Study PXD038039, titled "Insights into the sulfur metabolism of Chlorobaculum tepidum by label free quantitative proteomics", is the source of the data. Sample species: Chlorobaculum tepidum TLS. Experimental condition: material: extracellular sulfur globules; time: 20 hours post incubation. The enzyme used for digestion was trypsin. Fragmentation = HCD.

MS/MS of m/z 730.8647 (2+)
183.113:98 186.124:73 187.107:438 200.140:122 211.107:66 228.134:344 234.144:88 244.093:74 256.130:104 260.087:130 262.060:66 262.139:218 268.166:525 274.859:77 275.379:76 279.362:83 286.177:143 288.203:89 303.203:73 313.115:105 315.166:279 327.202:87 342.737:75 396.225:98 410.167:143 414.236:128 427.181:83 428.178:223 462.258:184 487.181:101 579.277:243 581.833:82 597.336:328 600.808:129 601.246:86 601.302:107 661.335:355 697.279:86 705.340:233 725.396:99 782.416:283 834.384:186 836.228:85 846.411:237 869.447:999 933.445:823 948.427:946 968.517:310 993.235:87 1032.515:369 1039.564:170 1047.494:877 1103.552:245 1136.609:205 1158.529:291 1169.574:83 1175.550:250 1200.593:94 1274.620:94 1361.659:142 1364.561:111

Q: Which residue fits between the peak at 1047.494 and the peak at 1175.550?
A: Gap of 128.056 observed, consistent with residue mass 128.059 for glutamine (Q).

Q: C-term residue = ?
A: Lysine, written K.

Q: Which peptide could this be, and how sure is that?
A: VSVQVNENESIDK (confidence 0.99)

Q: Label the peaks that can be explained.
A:
| m/z | ion |
|---|---|
| 262.139 | y2 |
| 462.258 | y4 |
| 705.340 | y6 |
| 834.384 | y7 |
| 948.427 | y8 |
| 1047.494 | y9 |
| 1175.550 | y10 |
| 1274.620 | y11 |
| 1361.659 | y12 |
| 187.107 | b2 |
| 286.177 | b3 |
| 414.236 | b4 |
| 1158.529 | y10-NH3 |
| 579.277 | y10-H2O^2 |
| 268.166 | b3-H2O |
| 396.225 | b4-H2O |
| 315.166 | int(SVQ) |
| 327.202 | int(VQV) |
| 487.181 | int(NENE) |
Probable co-eluting peptide: DGSPAVSGQPM[Oxidation]LER, 2+, precursor 730.35. Ions: b3 260.087, b5 428.178, y5 661.335, y7 846.411, y8 933.445, y9 1032.515, y10 1103.552